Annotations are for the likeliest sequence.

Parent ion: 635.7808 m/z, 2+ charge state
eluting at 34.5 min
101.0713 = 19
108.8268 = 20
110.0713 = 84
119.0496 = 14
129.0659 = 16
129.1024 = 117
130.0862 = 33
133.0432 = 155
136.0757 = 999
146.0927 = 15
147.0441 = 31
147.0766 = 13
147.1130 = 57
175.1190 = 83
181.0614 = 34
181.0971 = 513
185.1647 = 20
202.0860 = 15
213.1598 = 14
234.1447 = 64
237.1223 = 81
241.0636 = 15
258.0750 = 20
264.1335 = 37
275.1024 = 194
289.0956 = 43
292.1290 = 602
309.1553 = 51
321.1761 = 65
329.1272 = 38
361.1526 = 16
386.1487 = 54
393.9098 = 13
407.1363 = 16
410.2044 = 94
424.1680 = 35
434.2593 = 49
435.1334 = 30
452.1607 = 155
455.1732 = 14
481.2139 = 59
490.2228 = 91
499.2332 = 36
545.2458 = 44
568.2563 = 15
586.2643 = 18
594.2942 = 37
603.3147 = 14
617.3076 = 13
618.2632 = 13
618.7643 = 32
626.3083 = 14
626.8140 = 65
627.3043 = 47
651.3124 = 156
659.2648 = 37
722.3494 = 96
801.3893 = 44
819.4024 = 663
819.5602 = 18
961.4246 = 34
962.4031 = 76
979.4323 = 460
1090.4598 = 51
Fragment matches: 147.1130 y1 | 234.1447 y2 | 321.1761 y3 | 434.2593 y4 | 594.2942 y5 | 651.3124 y6 | 722.3494 y7 | 819.4024 y8 | 410.2044 y8++ | 979.4323 y9 | 490.2228 y9++ | 292.1290 b2 | 452.1607 b3 | 129.1024 y1-H2O | 130.0862 y1-NH3 | 801.3893 y8-H2O | 961.4246 y9-H2O | 962.4031 y9-NH3 | 481.2139 y9-H2O++ | 1090.4598 y10-NH3 | 545.2458 y10-H2O++ | 275.1024 b2-NH3 | 435.1334 b3-NH3 | 659.2648 b6-H2O | 264.1335 a2 | 424.1680 a3 | 129.0659 int. AG | 289.0956 int. QC[+57.0215] | 329.1272 int. C[+57.0215]PA | 361.1526 int. C[+57.0215]LS | 386.1487 int. QC[+57.0215]P | 499.2332 int. PAGC[+57.0215]L | 586.2643 int. PAGC[+57.0215]LS | 101.0713 imm(Q) | 133.0432 imm(C(cam)) | 136.0757 imm(Y)
Proposed peptide: YQC[+57.0215]PAGC[+57.0215]LSSK [99%]
Modified residues: carbamidomethylation on C3 and carbamidomethylation on C7; Cleavages seen: 9 of 10; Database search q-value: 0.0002; From protein: LCCL domain-containing protein (CRISPLD2, A0ABI7WHY0); Protein's organism: Felis catus; Precursor neutral mass: 1269.547 Da; Stretches of unproven order: Y1-Q2

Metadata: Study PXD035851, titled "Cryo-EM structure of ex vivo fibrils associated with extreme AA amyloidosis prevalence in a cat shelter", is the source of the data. Taxonomy: Felis catus. Conditions of this sample: strain: domestic short hair; material: kidney; health: AA amyloidosis with renal failure; setting: animal shelter. The sample was digested using trypsin. How were the spectra acquired? On Q Exactive, using HCD.